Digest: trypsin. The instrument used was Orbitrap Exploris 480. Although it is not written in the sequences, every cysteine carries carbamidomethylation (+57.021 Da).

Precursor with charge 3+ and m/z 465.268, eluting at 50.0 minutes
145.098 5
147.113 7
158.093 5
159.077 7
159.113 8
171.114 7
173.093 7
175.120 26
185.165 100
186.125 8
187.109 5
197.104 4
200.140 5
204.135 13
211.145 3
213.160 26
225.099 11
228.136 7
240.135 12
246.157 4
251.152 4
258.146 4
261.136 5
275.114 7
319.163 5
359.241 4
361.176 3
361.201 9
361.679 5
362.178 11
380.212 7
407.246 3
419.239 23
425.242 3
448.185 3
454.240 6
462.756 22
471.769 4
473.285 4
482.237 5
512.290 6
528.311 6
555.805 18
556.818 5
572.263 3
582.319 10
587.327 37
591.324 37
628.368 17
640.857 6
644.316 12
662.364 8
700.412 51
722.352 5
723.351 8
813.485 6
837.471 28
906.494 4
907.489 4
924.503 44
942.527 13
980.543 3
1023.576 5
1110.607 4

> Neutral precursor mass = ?
Result 1392.782 Da; calc: (m/z − 1.00728) × 3.

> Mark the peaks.
  185.165 a2
  700.412 y6
  924.503 y8
  591.324 y11^2
  587.327 y5
  837.471 y7
  213.160 b2
  175.120 y1
  419.239 y7^2
  462.756 y8^2
  555.805 y10^2
  240.135 int(VAS-H2O)
  225.099 int(SH)
  582.319 y11-H2O^2
  159.113 int(SV-CO)
  159.077 int(AS)
  171.114 int(VA)
  228.136 int(LN)
  640.857 y12^2
  512.290 y9^2
  454.240 y8-NH3^2
  158.093 y1-NH3
  187.109 int(SV)
  200.140 int(LN-CO)
  1023.576 y9
  907.489 y8-H2O+i
  258.146 int(VAS)
  197.104 int(SH-CO)
  906.494 y8-H2O
  246.157 y2
  251.152 int(HL)
  473.285 y4
  359.241 y3
  1110.607 y10

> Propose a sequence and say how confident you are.
LVASVSHLNNLAR [99%]
Probable co-eluting peptide: IVAGLEGKPLVDGK, 3+, precursor 465.94. Ions: y1 147.113, y2 204.135, y3 319.163, y6 628.368, y8 813.485, y9 942.527